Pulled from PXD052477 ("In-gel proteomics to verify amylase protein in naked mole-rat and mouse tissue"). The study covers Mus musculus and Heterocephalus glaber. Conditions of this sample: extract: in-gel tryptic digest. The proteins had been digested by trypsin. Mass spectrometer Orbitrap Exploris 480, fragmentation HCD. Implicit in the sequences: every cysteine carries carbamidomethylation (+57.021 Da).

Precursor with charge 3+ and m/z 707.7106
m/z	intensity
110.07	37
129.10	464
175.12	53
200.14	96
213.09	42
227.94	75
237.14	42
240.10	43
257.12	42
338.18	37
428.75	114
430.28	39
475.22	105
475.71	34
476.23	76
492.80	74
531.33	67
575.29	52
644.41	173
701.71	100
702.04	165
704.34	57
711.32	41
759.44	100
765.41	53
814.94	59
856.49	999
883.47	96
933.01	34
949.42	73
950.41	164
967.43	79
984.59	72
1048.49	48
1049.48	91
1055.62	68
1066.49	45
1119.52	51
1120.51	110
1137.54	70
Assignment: QQVHVEMDVAKPDLTAALR
Confidence in the match: 99%
Mods: none; Chemical formula: C91H153N27O29S; Theoretical neutral mass: 2120.1048 Da; Matched intensity: 86%; Bond coverage: 13 of 18; Measured neutral mass: 2120.110 Da
Fragment ions:
imm(H) 110.07
y1 175.12
int AK 200.14
int PD 213.09
int VH 237.14
b2-NH3 240.10
b2 257.12
b3-H2O 338.18
y8(2+) 428.75
y4 430.28
b8-H2O(2+) 475.22
b8-NH3(2+) 475.71
b4-NH3 476.23
y9(2+) 492.80
y5 531.33
b5-NH3 575.29
y6 644.41
p-H2O(3+) 701.71
p-NH3(3+) 702.04
b6-NH3 704.34
y7 759.44
y14(2+) 765.41
y15(2+) 814.94
y8 856.49
y16(2+) 883.47
y17(2+) 933.01
b8-H2O 949.42
b8-NH3 950.41
b8 967.43
y9 984.59
b9-H2O 1048.49
b9-NH3 1049.48
y10 1055.62
b9 1066.49
b10-H2O 1119.52
b10-NH3 1120.51
b10 1137.54